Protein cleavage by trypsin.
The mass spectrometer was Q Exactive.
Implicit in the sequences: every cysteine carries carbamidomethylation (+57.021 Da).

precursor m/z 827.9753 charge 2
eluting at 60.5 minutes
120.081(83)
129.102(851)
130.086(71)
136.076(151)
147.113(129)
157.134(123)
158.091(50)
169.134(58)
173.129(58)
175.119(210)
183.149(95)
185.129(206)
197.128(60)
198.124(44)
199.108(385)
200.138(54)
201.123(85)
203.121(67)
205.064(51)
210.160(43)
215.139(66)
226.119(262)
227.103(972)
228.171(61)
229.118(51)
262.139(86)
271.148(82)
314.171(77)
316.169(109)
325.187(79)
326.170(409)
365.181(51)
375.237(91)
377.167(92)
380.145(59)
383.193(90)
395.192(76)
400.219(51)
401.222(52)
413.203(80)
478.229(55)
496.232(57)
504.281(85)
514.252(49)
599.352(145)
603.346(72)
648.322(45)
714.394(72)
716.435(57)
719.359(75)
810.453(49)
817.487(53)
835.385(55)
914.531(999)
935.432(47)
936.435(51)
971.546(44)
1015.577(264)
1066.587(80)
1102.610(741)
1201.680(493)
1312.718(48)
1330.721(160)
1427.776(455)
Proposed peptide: KVPQ[+0.9840]VSTPTLVEISR, 0.99
Mods: deamidation on Q4 | Elemental formula: C73H127N19O24 | Theoretical neutral mass: 1653.9301 Da | Precursor error: +3.6 ppm | Share of listed intensity explained: 44% | Bonds covered: 11 of 14 | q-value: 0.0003
Annotated peaks: 158.091 y1-NH3 | 175.119 y1 | 210.160 b2-H2O | 228.171 b2 | 326.170 VPQ[+0.9840] internal | 375.237 y3 | 413.203 PQ[+0.9840]VS internal | 504.281 y4 | 514.252 PQ[+0.9840]VST internal | 603.346 y5 | 714.394 y13(2+) | 716.435 y6 | 914.531 y8 | 1015.577 y9 | 1102.610 y10 | 1201.680 y11 | 1312.718 y12-H2O | 1330.721 y12 | 1427.776 y13